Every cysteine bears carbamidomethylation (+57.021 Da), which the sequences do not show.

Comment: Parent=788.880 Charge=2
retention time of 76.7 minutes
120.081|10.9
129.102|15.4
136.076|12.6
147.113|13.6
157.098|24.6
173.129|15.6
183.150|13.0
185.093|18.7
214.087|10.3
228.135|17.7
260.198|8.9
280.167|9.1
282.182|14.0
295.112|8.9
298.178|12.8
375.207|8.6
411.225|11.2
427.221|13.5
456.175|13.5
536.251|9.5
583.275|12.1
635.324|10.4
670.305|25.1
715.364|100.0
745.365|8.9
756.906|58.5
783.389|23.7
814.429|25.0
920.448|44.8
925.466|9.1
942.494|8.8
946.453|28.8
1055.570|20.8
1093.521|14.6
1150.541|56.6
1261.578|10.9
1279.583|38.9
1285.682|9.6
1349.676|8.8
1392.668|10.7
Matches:
#1 SPIEGFYLSGDYTK | 99%
Modified residues: none | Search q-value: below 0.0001
Fragment matches:
120.081|10.9 (imm(F))
129.102|15.4 (y1-H2O)
136.076|12.6 (imm(Y))
147.113|13.6 (y1)
157.098|24.6 (a2)
173.129|15.6 (unassigned)
183.150|13.0 (unassigned)
185.093|18.7 (b2)
214.087|10.3 (unassigned)
228.135|17.7 (unassigned)
260.198|8.9 (unassigned)
280.167|9.1 (b3-H2O)
282.182|14.0 (unassigned)
295.112|8.9 (unassigned)
298.178|12.8 (b3)
375.207|8.6 (unassigned)
411.225|11.2 (y3)
427.221|13.5 (b4)
456.175|13.5 (unassigned)
536.251|9.5 (unassigned)
583.275|12.1 (y5)
635.324|10.4 (unassigned)
670.305|25.1 (y6)
715.364|100.0 (unassigned)
745.365|8.9 (y13++)
756.906|58.5 (unassigned)
783.389|23.7 (y7)
814.429|25.0 (unassigned)
920.448|44.8 (unassigned)
925.466|9.1 (unassigned)
942.494|8.8 (unassigned)
946.453|28.8 (y8)
1055.570|20.8 (unassigned)
1093.521|14.6 (y9)
1150.541|56.6 (y10)
1261.578|10.9 (y11-H2O)
1279.583|38.9 (y11)
1285.682|9.6 (unassigned)
1349.676|8.8 (unassigned)
1392.668|10.7 (y12)
Apparently also in the isolation window: VQFM(ox)LQVPQDDIK [z=2] - 228.14 = b2; 260.20 = y2; 635.32 = b5; 715.36 = y6; 814.43 = y7; 942.49 = y8; 1055.57 = y9; 1349.68 = y11

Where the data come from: Source species: Lathyrus oleraceus. The sample: material: chloroplast membrane fraction; extract: sucrose gradient membrane fraction, in-gel tryptic digest. Proteins were subjected to digestion with trypsin. Data acquired on Orbitrap Eclipse.